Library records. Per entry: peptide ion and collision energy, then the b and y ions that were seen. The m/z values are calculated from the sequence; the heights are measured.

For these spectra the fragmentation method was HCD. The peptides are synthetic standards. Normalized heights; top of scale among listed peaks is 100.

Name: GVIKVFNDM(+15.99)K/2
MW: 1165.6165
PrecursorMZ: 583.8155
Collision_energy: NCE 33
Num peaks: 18
147.113 28 y1
157.097 40 b2
270.181 27 b3
294.148 93 y2
398.276 10 b4
409.175 17 y3
449.229 40 y7²⁺
497.345 50 b5
505.771 22 y8²⁺
523.218 27 y4
644.413 16 b6
670.286 74 y5
758.456 6 b7
769.355 100 y6
873.483 40 b8
897.450 68 y7
1010.534 16 y8
1020.518 4 b9

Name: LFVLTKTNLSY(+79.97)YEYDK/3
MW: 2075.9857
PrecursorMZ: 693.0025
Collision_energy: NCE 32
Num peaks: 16
147.113 22 y1
261.160 96 b2
262.140 17 y2
360.228 20 b3
425.203 18 y3
554.246 11 y4
717.309 22 y5
752.324 38 y11²⁺
802.848 52 y12²⁺
859.390 71 y13²⁺
908.924 100 y14²⁺
960.339 15 y6
982.458 21 y15²⁺
1047.371 51 y7
1160.455 19 y8
1274.498 23 y9

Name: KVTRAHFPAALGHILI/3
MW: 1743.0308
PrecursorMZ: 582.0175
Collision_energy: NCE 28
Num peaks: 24
132.102 6 y1
245.186 32 y2
333.221 3 y6²⁺
347.211 13 b6²⁺
358.270 3 y3
420.746 87 b7²⁺
452.784 47 y9²⁺
504.791 10 b9²⁺
526.319 8 y10²⁺
540.309 9 b10²⁺
552.350 5 y5
596.851 6 b11²⁺
625.362 47 b12²⁺
665.434 4 y6
693.415 16 b6
693.891 100 b13²⁺
750.433 23 b14²⁺
758.941 6 y14²⁺
806.975 3 b15²⁺
807.509 6 y8
808.475 6 y15²⁺
840.484 31 b7
904.561 21 y9
1249.716 3 b12

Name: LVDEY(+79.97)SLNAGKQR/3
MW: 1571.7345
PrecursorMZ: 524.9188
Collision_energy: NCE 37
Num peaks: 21
175.119 27 y1
213.160 21 b2
244.651 2 y4²⁺
280.169 4 y5²⁺
303.178 26 y2
328.187 5 b3
337.191 6 y6²⁺
393.733 5 y7²⁺
431.272 14 y3
437.249 10 y8²⁺
488.294 66 y4
558.763 19 y9²⁺
559.331 68 y5
623.285 11 y10²⁺
673.374 100 y6
680.798 30 y11²⁺
730.332 4 y12²⁺
786.458 38 y7
787.291 2 b6
873.490 62 y8
1116.520 18 y9

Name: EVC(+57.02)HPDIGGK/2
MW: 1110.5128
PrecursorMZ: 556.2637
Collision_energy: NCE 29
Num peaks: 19
147.113 10 y1
204.134 10 y2
229.118 9 b2
261.156 22 y3
362.193 8 y7²⁺
374.240 47 y4
389.149 9 b3
442.208 46 y8²⁺
489.267 8 y5
491.742 11 y9²⁺
526.208 14 b4
586.320 100 y6
623.261 4 b5
723.378 29 y7
738.288 18 b6
851.372 5 b7
883.409 30 y8
908.393 4 b8
965.415 8 b9

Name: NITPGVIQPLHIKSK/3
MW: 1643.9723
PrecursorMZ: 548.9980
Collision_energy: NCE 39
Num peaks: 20
147.113 33 y1
228.134 87 b2
234.145 46 y2
306.695 5 y5²⁺
329.182 36 b3
362.240 41 y3
363.237 5 y6²⁺
411.763 8 y7²⁺
475.324 26 y4
532.335 3 y9²⁺
581.869 3 y10²⁺
610.380 8 y11²⁺
612.383 41 y5
658.906 13 y12²⁺
725.467 9 y6
822.520 100 y7
950.578 6 y8
1063.662 23 y9
1162.731 4 y10
1219.752 12 y11

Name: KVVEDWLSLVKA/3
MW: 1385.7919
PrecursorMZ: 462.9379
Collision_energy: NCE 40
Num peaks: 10
218.150 100 y2
228.171 45 b2
317.218 36 y3
327.239 11 b3
430.302 8 y4
456.282 13 b4
517.334 60 y5
571.309 34 b5
630.419 8 y6
757.388 30 b6

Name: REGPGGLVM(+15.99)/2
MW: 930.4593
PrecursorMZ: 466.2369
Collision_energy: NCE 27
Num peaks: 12
166.053 92 y1
265.122 31 y2
286.151 2 b2
334.180 5 b7²⁺
343.172 1 b3
378.206 1 y3
383.714 1 b8²⁺
497.247 2 b5
554.268 11 b6
646.323 1 y7
667.352 63 b7
766.421 100 b8

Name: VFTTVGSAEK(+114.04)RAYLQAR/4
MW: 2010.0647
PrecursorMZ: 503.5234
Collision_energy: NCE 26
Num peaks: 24
247.144 17 b2
348.192 2 b3
374.215 2 y3
439.254 3 y7²⁺
440.577 4 y10³⁺
449.239 2 b4
469.588 2 y11³⁺
487.299 3 y4
488.595 5 y12³⁺
521.618 15 y13³⁺
555.301 10 y14³⁺
560.323 6 y8²⁺
588.983 45 y15³⁺
589.313 32 b15³⁺
624.844 16 y9²⁺
638.006 17 y16³⁺
650.362 2 y5
660.363 13 y10²⁺
703.879 17 y11²⁺
732.389 100 y12²⁺
781.924 51 y13²⁺
832.447 26 y14²⁺
882.971 3 y15²⁺
883.465 2 b15²⁺

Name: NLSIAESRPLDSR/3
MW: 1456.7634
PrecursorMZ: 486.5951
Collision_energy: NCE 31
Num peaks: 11
175.119 3 y1
228.134 14 b2
262.151 80 y2
315.166 2 b3
415.728 13 y7²⁺
480.249 5 y8²⁺
515.767 23 y9²⁺
572.309 19 y10²⁺
587.315 6 y5
615.826 100 y11²⁺
672.367 5 y12²⁺

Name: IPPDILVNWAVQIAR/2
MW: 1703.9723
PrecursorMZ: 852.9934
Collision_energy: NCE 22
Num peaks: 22
175.119 3 y1
211.144 25 b2
246.156 4 y2
359.240 3 y3
423.224 5 b4
487.299 6 y4
536.308 10 b5
586.367 4 y5
649.392 8 b6
657.404 5 y6
747.925 12 y13²⁺
796.451 100 y14²⁺
843.484 5 y7
862.503 2 b8
957.526 11 y8
1048.583 2 b9
1056.595 8 y9
1119.620 1 b10
1169.679 8 y10
1218.688 3 b11
1282.763 2 y11
1494.843 23 y13

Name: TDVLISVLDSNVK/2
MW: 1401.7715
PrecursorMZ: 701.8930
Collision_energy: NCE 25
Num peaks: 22
147.113 4 y1
217.082 14 b2
246.181 3 y2
316.150 50 b3
360.224 3 y3
429.234 44 b4
447.256 9 y4
487.779 1 y9²⁺
542.318 17 b5
562.283 13 y5
593.856 2 y11²⁺
629.350 2 b6
675.367 25 y6
728.419 3 b7
774.436 17 y7
861.468 100 y8
956.530 2 b9
974.552 51 y9
1043.562 1 b10
1087.636 30 y10
1186.704 6 y11
1256.673 1 b12